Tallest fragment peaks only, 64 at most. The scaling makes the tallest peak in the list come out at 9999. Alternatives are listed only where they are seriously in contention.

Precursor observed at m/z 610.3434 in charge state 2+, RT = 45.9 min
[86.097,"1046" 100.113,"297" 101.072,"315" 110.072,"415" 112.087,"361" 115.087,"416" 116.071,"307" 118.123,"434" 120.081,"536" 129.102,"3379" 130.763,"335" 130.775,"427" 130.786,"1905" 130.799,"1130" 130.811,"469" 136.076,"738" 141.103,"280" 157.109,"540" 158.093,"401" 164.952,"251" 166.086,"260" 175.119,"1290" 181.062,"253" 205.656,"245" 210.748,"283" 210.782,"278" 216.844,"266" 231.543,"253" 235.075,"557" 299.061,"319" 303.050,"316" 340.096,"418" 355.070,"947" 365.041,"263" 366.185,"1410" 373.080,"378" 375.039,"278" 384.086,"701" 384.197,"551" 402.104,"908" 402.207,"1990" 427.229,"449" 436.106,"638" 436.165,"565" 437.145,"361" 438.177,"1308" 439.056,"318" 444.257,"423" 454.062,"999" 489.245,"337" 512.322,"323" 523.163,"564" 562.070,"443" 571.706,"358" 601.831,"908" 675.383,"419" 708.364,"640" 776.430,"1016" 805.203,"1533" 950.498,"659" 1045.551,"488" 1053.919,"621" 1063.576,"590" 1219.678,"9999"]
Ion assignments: imm(L/I) = 86.10 | imm(R-NH3) = 112.09 | imm(Y) = 136.08 | y(1)-H2O = 157.11 | y(1)-NH3 = 158.09 | y(1) = 175.12 | y(4)-NH3 = 427.23 | y(4) = 444.26 | b(4) = 512.32 | parent-NH3²⁺ = 601.83 | b(5) = 675.38 | y(6) = 708.36 | b(6) = 776.43 | y(8) = 950.50 | y(9) = 1063.58 | parent = 1219.68
Suggested sequence: RLLEYTPTAR - 99%
Molecular formula: C54H90N16O16 | Calculated mass: 1218.6721 Da | Matched intensity: 40% | Bonds covered: 6 of 9 | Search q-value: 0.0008 | Protein match: Glycogen synthase kinase-3 beta (GSK3B, P49841) | Species: Homo sapiens

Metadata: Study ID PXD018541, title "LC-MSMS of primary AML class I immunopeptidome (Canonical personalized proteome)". Source organism: Homo sapiens. About 98 million thawed leukemic blasts were snap-frozen. MHC class I peptides were immunopurified and analysed by label-free LC-MS/MS on a Q Exactive HF, mostly in two technical replicates per sample. Sample conditions: material: leukemic blasts; clinical group: acute myeloid leukemia; extract: MHC class I peptides. No enzymatic digestion preceded the measurement of these peptides. Instrument for these spectra: Q Exactive HF.